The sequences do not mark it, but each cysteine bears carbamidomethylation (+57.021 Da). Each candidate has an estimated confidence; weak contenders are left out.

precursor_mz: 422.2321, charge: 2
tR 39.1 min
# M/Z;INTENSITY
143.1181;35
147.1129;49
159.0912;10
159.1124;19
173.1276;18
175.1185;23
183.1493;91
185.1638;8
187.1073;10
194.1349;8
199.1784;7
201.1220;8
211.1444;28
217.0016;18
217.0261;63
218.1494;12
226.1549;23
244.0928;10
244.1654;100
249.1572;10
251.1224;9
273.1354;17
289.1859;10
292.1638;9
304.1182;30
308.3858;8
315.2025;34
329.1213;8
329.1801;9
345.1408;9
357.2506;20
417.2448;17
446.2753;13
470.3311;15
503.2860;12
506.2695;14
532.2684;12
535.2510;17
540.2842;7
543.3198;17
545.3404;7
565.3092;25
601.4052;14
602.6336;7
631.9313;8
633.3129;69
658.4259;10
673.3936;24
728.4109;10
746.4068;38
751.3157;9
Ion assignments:
147.1129,y1 +K
218.1494,y2 +A
289.1859,y3 +A
417.2448,y4 +Q
532.2684,y5 +D
633.3129,y6 +T
746.4068,y7 +L
211.1444,b2 +PL
201.1220,y2-NH3
183.1493,a2
345.1408,int. TDQ
Candidate: PLTDQAAK
Estimated confidence: very strong, 99%
Other candidates: none found
Mods: none; Theoretical neutral mass: 842.4498 Da; Mass error: -0.2 ppm; Share of listed intensity explained: 33%; Bonds covered: 7 of 7; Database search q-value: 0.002; Protein match: Plectin (PLEC, A0A3Q1MRS3); Residues: 3048-3055; Taxon: Bos taurus; Neutral mass: 842.450 Da; Order not fixed by the main ion series: none

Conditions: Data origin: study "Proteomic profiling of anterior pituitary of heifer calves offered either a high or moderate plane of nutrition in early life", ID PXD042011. The sample is from Bos taurus. Conditions of this sample: material: anterior pituitary; time: 21 weeks of age. Digested with trypsin. Data were collected with HCD fragmentation on Q Exactive HF.